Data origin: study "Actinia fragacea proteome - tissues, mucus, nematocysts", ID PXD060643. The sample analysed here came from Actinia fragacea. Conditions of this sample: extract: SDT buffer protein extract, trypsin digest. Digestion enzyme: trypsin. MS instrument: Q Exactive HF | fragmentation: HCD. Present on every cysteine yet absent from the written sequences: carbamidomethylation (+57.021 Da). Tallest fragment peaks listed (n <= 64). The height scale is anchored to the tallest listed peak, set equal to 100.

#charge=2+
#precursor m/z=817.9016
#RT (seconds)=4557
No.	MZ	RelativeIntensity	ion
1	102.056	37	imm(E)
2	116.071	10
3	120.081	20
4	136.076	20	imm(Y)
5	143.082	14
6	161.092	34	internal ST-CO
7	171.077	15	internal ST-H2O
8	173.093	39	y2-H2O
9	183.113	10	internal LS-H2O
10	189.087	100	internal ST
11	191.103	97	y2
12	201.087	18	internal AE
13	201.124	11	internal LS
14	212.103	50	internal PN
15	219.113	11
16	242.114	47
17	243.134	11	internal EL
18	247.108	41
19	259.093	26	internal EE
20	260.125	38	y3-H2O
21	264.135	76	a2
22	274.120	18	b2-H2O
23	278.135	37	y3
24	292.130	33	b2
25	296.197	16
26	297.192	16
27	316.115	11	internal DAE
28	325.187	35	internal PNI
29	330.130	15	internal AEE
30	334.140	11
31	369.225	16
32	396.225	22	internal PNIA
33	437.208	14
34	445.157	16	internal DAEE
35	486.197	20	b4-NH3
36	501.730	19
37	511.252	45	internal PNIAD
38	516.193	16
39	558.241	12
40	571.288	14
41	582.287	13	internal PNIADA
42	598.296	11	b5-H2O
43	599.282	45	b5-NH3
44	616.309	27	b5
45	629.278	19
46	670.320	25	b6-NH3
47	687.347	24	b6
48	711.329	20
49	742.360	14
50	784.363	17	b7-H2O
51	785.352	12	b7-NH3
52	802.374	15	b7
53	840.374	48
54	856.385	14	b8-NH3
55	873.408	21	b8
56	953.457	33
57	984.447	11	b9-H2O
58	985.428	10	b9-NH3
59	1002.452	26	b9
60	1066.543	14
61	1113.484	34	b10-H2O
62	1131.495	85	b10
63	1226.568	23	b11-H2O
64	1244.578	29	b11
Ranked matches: {"QYPNIADAEELLSTA": 0.99}
Modifications: none
Chemical formula: C71H111N17O27
Theoretical neutral mass: 1633.7835 Da
Bonds covered: 10 of 14
From protein: Uncharacterized protein LOC116306116 (LOC116306116, A0A6P8IXB5)
Precursor neutral mass: 1633.789 Da
Peptide ends: one end was not made by the enzyme